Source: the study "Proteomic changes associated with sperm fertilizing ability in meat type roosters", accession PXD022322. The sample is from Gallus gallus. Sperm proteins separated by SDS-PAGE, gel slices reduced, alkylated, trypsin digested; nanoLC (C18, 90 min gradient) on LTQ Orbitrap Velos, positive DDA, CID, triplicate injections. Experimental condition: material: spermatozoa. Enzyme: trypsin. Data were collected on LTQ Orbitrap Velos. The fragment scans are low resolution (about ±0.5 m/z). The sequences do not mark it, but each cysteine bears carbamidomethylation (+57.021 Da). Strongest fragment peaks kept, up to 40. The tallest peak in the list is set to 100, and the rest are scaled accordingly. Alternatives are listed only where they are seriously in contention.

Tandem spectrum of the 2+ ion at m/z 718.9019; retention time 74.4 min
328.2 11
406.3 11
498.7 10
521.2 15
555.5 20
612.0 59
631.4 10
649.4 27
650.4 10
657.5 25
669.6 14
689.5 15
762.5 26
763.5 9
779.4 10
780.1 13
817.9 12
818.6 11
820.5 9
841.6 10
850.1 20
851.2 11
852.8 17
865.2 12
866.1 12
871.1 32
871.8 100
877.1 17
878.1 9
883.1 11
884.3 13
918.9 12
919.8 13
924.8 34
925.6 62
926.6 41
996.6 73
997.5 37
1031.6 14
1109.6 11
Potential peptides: {"VDLIAYLKDATSK": "99%"}
Calculated mass: 1435.7922 Da; Precursor error: -2.1 ppm; Stretches of unproven order: A10-K13
Explained peaks: 328.2 [b3], 406.3 [y4], 521.2 [y5], 555.5 [y10++], 612.0 [y11++], 631.4 [y6-H2O], 649.4 [y6], 650.4 [y6 isotope], 657.5 [b6-H2O], 669.6 [y12++], 762.5 [y7], 763.5 [y7 isotope], 925.6 [y8], 926.6 [y8 isotope], 996.6 [y9], 997.5 [y9 isotope], 1031.6 [b9], 1109.6 [y10]